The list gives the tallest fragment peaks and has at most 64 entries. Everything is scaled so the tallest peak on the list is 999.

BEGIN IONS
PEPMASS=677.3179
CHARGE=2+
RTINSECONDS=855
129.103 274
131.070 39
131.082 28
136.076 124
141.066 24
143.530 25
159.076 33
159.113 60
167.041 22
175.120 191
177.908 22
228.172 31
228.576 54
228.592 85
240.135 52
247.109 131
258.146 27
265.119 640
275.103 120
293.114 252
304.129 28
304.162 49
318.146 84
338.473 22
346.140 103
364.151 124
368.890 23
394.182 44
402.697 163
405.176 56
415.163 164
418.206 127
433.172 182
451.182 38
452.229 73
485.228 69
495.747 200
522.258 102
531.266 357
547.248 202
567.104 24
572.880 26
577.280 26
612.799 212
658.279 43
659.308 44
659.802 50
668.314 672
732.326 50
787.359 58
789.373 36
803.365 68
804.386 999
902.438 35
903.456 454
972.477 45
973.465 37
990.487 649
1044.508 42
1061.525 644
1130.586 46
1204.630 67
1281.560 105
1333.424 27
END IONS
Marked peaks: internal AS-CO at 131.082 | Y immonium at 136.076 | internal AS-H2O at 141.066 | internal AS at 159.076 | y1+ at 175.120 | internal VK at 228.172 | internal KE-H2O at 240.135 | internal KE at 258.146 | a2+ at 265.119 | b2-H2O+ at 275.103 | b2+ at 293.114 | y2+ at 304.162 | b3-H2O+ at 346.140 | b3+ at 364.151 | y6-NH3++ at 394.182 | y6++ at 402.697 | y3+ at 418.206 | b4-H2O+ at 433.172 | b4+ at 451.182 | y7++ at 452.229 | y8++ at 495.747 | y9-H2O++ at 522.258 | y9++ at 531.266 | y4+ at 547.248 | y10++ at 612.799 | y5-H2O+ at 658.279 | precursor-H2O++ at 668.314 | y6-NH3+ at 787.359 | b7-H2O+ at 789.373 | y6+ at 804.386 | y7+ at 903.456 | y8-H2O+ at 972.477 | y8-NH3+ at 973.465 | y8+ at 990.487 | y9+ at 1061.525
Best match: EYASVKEENER
Match confidence: 0.99
Other candidates: none
Mods: none | Theoretical neutral mass: 1352.6208 Da | Mass error: +0.3 ppm | Explained intensity: 80% | Cleavages seen: 9 of 10 | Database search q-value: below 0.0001 | Protein's organism: Homo sapiens | Measured neutral mass: 1352.621 Da | Order not fixed by the main ion series: K6-E7

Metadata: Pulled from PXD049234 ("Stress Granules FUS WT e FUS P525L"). The sample was sourced from Homo sapiens. Experimental condition: material: stress granule immunoprecipitate; genotype: FUS wild type; treatment: anti-GFP pull-down (GFP-G3BP1); stress: sodium arsenite 0.5 mM. Proteins were digested with trypsin. Setup: Orbitrap Exploris 480, HCD.